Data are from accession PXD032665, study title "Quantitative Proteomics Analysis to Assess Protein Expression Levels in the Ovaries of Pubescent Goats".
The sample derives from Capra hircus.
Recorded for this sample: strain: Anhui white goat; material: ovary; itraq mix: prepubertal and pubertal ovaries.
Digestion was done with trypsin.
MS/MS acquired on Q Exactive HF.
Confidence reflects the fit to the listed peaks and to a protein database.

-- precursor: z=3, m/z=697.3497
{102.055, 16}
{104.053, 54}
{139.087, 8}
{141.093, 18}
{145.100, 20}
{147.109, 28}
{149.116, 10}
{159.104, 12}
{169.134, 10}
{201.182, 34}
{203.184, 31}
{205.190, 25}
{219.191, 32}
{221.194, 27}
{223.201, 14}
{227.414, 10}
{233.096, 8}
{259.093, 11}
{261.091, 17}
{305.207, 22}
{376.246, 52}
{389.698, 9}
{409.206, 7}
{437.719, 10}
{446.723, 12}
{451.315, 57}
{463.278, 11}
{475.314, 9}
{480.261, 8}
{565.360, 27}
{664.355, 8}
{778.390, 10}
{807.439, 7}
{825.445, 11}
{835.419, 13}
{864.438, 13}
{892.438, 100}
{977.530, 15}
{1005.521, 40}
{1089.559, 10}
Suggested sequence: (+304.21)-ASSGGGGGGLMEEMNK(+304.21)
Confidence in the match: 0.99
PTMs: an iTRAQ 8-plex tag on the N-terminus and an iTRAQ 8-plex tag on K16
Monoisotopic mass: 2089.0393 Da
Error: -5.8 ppm
Matched intensity: 56%
Bond coverage: 10 of 15
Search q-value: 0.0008
Assignments: 892.438 [b9], 451.315 [y1], 104.053 [imm M], 376.246 [b1], 1005.521 [b10], 565.360 [y2], 261.091 [internal-ME], 102.055 [imm E], 977.530 [a10], 864.438 [a9], 835.419 [b8], 259.093 [internal-EE], 825.445 [y4], 463.278 [b2], 778.390 [b7], 664.355 [b5], 233.096 [internal-ME-28], 807.439 [y4-18]